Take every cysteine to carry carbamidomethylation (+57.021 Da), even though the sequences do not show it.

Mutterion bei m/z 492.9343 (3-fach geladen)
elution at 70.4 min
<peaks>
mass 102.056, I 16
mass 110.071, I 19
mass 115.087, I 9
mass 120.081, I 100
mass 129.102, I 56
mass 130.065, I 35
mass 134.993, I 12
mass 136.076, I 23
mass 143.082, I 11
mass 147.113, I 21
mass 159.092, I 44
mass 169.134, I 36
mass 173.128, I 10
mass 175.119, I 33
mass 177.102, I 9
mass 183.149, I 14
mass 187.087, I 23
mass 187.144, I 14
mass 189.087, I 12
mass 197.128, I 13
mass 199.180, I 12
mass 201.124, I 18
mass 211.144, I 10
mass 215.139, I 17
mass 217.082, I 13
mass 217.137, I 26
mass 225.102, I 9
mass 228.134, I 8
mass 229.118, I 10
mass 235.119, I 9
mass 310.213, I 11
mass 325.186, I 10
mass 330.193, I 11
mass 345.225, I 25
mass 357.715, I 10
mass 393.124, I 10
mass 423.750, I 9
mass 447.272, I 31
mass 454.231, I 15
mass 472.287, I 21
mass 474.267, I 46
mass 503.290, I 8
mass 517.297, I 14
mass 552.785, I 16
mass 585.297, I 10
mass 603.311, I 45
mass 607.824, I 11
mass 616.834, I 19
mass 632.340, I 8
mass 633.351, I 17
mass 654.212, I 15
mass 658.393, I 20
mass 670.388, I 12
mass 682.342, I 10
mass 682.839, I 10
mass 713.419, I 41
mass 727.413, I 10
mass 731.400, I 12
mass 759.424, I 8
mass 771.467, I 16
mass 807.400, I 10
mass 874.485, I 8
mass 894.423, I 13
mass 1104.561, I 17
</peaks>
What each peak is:
175.119: y1+ +R
345.225: y3+ +AV
474.267: y4+ +E
603.311: y5+ +E
807.400: y7+ +GF
894.423: y8+ +S
1104.561: y10+ +PI
552.785: y10++
616.834: y11++ +K
670.388: b6+
727.413: b7+ +G
874.485: b8+ +F
585.297: y5-H2O+
607.824: y11-H2O++
217.137: a2+
102.056: imm. E
120.081: imm. F
Peptide matches: {"LMKPISGFEEAVR": "99%"}
Precursor mass error: +0.3 ppm
Cleavages seen: 9 of 12
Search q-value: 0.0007
Protein: Eukaryotic translation initiation factor 3 subunit K (WBGene00092209, A0A8R1Y8K4)
Location: 2144-2156
Observed mass: 1475.781 Da
Order not shown by the fragments: L1-M2, P4-I5, A11-V12

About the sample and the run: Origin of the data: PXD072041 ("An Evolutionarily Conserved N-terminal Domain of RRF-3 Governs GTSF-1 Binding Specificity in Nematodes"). Organisms in this study: Caenorhabditis briggsae and Pristionchus pacificus. Conditions of this sample: material: whole animals (gravid adults); genotype: wild type; treatment: IgG control (rabbit IgG); time: adult; extract: immunoprecipitation. The protease here was trypsin. MS instrument: Q Exactive Plus | fragmentation: HCD.